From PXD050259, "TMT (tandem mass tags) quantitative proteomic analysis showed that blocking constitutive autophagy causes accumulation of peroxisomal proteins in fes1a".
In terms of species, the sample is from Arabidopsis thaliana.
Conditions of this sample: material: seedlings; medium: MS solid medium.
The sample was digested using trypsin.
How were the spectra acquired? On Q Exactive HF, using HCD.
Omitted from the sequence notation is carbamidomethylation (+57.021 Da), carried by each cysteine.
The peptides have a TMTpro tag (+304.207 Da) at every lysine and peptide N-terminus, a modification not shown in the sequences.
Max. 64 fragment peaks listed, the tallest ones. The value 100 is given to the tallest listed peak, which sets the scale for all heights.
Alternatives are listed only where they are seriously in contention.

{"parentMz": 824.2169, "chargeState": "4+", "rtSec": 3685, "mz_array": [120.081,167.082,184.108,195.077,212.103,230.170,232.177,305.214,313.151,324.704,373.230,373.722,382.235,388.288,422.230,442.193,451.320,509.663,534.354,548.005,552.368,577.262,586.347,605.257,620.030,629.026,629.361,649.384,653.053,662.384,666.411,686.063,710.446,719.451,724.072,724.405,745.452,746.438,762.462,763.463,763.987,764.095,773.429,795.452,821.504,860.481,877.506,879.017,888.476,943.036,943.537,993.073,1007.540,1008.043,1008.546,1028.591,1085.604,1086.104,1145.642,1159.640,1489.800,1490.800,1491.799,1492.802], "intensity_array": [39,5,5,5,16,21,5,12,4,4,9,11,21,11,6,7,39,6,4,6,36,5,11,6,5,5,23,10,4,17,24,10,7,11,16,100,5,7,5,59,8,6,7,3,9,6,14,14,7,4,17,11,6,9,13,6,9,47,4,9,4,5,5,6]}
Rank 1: KKLEDDDEVADFVNPNTK - near certain, 99%
Formula: C121[13C]28H241N27[15N]8O46
Precursor mass error: +2.7 ppm
Matched intensity: 75%
Bonds covered: 13 of 17
Neutral mass: 3292.838 Da
Order not fixed by the main ion series: K1-D5
Peak assignments:
- 120.08: imm. F
- 184.11: NP-CO internal
- 212.10: NP internal
- 305.21: cleaved tag
- 313.15: PNT internal
- 324.70: y3-H2O²⁺
- 373.23: y4-H2O²⁺
- 373.72: y4-NH3²⁺
- 382.24: y4²⁺
- 451.32: y1
- 509.66: b5³⁺
- 534.35: y2-H2O
- 548.01: b6³⁺
- 552.37: y2
- 586.35: b7³⁺
- 629.36: b8³⁺
- 649.38: y3-NH3
- 662.38: b9³⁺
- 666.41: y3
- 686.06: b10³⁺
- 724.41: b11³⁺
- 745.45: y4-H2O
- 746.44: y4-NH3
- 763.46: y4
- 763.99: b5²⁺
- 773.43: b12³⁺
- 821.50: b6²⁺
- 860.48: y5-NH3
- 877.51: y5
- 879.02: b7²⁺
- 943.54: b8²⁺
- 993.07: b9²⁺
- 1028.59: b10²⁺
- 1086.10: b11²⁺
- 1159.64: b12²⁺